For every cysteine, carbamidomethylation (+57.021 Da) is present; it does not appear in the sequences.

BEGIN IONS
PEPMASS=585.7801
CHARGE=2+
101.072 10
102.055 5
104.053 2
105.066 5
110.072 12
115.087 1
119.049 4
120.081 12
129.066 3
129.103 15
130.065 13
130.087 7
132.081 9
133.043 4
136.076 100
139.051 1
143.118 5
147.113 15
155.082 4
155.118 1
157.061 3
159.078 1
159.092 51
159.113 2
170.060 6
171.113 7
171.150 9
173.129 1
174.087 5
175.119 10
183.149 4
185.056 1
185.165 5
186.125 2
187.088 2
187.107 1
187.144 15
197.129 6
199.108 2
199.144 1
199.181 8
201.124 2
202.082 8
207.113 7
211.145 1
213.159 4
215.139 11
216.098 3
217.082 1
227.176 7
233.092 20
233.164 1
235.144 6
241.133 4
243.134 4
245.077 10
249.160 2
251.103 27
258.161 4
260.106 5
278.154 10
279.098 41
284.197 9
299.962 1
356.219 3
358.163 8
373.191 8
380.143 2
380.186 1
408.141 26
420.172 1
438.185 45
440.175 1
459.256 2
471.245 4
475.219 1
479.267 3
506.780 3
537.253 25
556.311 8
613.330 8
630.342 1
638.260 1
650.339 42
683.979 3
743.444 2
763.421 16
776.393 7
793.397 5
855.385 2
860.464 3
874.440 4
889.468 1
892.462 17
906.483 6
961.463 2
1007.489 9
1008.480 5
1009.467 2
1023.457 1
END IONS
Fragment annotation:
147.113,y1
278.154,y2
438.185,y3
537.253,y4
650.339,y5
763.421,y6
892.462,y7
1007.489,y8
279.098,b2
408.141,b3
129.103,y1-H2O
130.087,y1-NH3
420.172,y3-H2O
251.103,a2
380.143,a3
185.165,int. LV-CO
199.181,int. IL-CO
213.159,int. LV
215.139,int. EI-CO
217.082,int. DE-CO
227.176,int. IL
243.134,int. EI
245.077,int. DE
260.106,int. VC
356.219,int. EIL
358.163,int. DEI
373.191,int. LVC
471.245,int. DEIL
102.055,imm. E
104.053,imm. M
133.043,imm. C(cam)
136.076,imm. Y
Suggested sequence: YDEILVCMK
Reliability: 99%
Calculated mass: 1169.5461 Da
Precursor mass error: -0.4 ppm
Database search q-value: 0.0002
Protein's organism: Trypanosoma brucei
Precursor neutral mass: 1169.546 Da

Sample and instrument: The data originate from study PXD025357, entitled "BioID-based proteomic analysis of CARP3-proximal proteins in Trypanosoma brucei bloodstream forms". The sample is from Trypanosoma brucei. Recorded for this sample: material: cells; time: bloodstream form. Protein cleavage by trypsin. Acquisition was done on Q Exactive. Processing: isotope clusters collapsed and converted to charge 1; other peaks left as measured.